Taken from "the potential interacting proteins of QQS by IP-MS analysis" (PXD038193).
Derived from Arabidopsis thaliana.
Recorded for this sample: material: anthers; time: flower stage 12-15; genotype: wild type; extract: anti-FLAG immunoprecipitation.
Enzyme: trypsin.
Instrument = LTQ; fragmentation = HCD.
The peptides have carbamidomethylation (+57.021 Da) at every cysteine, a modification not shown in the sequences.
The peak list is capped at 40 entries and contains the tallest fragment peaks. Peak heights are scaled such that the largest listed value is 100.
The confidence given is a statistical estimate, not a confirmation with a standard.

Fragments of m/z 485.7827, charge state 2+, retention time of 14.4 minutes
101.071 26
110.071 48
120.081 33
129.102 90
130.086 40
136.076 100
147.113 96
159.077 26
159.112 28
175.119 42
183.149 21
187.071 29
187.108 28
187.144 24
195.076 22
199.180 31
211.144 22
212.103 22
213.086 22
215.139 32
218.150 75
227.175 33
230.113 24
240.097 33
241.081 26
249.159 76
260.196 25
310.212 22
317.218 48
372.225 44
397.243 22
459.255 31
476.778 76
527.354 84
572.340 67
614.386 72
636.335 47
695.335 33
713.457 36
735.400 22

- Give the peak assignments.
  147.113 y1; 218.150 y2; 317.218 y3; 527.354 y5; 614.386 y6; 713.457 y7; 129.102 y1-H2O; 130.086 y1-NH3; 240.097 b2-H2O; 241.081 b2-NH3; 636.335 b6-H2O; 735.400 b7-H2O; 101.071 a1; 230.113 a2; 476.778 prec-H2O++; 159.112 internal VS-CO; 183.149 internal PI-CO; 187.108 internal VS; 211.144 internal PI; 310.212 internal PIV; 397.243 internal VSPI

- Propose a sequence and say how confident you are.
  QEVSPIVAK
How sure: confident, 99%